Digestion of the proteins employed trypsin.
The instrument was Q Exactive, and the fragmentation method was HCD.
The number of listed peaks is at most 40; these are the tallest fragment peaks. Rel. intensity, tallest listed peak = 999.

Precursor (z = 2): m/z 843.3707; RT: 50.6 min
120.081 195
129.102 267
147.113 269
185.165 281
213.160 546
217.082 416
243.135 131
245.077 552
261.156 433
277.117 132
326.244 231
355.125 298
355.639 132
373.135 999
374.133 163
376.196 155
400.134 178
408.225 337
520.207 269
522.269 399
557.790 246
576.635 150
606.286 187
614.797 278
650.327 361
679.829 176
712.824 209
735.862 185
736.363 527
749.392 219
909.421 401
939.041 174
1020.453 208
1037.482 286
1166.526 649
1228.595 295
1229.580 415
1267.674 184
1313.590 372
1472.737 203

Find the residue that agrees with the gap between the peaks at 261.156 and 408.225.
The observed gap, 147.069, agrees with the residue mass of phenylalanine (F), 147.068.

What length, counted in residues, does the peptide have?
13 residues long.

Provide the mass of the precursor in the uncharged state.
1684.727 Da, which is the difference m/z − 1.00728 multiplied by 2.

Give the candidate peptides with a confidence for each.
DEQFEQC(+57.02)VQNFNK [99%]

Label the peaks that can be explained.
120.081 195 Imm-F
129.102 267 y1-H2O
147.113 269 y1
185.165 281 unassigned
213.160 546 unassigned
217.082 416 a2
243.135 131 unassigned
245.077 552 b2
261.156 433 y2
277.117 132 internal-FE
326.244 231 unassigned
355.125 298 b3-H2O
355.639 132 unassigned
373.135 999 b3
374.133 163 unassigned
376.196 155 unassigned
400.134 178 unassigned
408.225 337 y3
520.207 269 b4
522.269 399 y4
557.790 246 unassigned
576.635 150 unassigned
606.286 187 unassigned
614.797 278 unassigned
650.327 361 y5
679.829 176 unassigned
712.824 209 y11-NH3²⁺
735.862 185 unassigned
736.363 527 unassigned
749.392 219 y6
909.421 401 y7
939.041 174 unassigned
1020.453 208 y8-NH3
1037.482 286 y8
1166.526 649 y9
1228.595 295 unassigned
1229.580 415 unassigned
1267.674 184 unassigned
1313.590 372 y10
1472.737 203 unassigned

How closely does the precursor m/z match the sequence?
Expected m/z 843.3648; deviation +6.9 ppm.

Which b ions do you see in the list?
b2, b3 and b4.